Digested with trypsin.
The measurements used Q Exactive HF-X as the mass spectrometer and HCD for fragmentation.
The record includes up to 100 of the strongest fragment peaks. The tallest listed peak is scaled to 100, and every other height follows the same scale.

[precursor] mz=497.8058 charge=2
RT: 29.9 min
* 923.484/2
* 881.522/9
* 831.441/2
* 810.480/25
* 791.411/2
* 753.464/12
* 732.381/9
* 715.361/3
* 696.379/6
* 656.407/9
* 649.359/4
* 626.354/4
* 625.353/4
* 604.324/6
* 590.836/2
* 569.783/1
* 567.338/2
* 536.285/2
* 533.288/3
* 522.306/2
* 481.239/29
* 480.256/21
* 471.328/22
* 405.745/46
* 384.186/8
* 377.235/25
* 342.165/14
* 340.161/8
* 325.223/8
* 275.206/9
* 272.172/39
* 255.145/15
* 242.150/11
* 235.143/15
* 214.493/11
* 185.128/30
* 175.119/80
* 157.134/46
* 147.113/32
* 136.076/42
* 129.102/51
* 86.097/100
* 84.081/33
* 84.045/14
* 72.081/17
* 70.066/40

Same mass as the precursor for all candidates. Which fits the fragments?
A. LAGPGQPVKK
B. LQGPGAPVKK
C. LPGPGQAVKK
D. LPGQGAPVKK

Answer: A
b and y ions that find a matching peak: 11 for A, 7 for B, 3 for C and 4 for D.

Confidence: high
Marked peaks: 70.066 immonium P, 72.081 immonium V, 84.045 immonium Q-NH3, 84.081 immonium K-NH3, 86.097 immonium L/I, 129.102 y1-H2O, 147.113 y1, 157.134 a2, 185.128 b2, 242.150 b3, 275.206 y2, 325.223 int PVK, 340.161 int GPGQ, 377.235 y7++, 405.745 y8++, 471.328 y4, 656.407 y6, 753.464 y7, 810.480 y8, 881.522 y9